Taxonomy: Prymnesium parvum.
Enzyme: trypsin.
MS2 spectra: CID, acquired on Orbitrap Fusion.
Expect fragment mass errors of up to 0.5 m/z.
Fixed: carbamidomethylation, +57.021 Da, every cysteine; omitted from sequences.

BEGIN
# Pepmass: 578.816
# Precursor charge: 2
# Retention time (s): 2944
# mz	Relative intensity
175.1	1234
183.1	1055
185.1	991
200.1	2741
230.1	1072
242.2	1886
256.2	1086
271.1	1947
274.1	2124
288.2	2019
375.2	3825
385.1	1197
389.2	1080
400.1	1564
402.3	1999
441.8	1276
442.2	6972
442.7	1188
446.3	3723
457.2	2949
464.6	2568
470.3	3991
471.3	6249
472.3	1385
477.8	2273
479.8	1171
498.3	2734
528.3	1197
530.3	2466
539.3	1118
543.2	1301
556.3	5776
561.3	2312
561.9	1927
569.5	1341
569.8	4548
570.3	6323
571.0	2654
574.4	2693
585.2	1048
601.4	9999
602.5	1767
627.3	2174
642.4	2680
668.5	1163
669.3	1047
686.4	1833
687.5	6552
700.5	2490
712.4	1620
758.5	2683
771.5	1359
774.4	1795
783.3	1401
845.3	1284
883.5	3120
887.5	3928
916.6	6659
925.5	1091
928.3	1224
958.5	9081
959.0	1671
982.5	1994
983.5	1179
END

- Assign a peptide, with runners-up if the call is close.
  VDELVAQQVR
How sure: confident

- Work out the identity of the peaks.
  175.1 y1, 256.2 y2-H2O, 274.1 y2, 402.3 y3, 457.2 b4, 530.3 y4, 556.3 b5, 569.8 precursor-H2O^2+, 601.4 y5, 602.5 y5 13C, 627.3 b6, 700.5 y6, 883.5 b8, 925.5 y8-NH3, 982.5 b9, 983.5 b9 13C

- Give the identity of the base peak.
  mz=601.4; ion=y5; description=the last 5 residues (AQQVR), charge 1+

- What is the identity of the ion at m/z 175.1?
  m/z 175.1 is labelled y1, which refers to the last residue (R), charge 1+.

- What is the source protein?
  Endonuclease/exonuclease/phosphatase domain-containing protein (AB1Y20_021357, A0AB34JLB3), residues 375 to 384.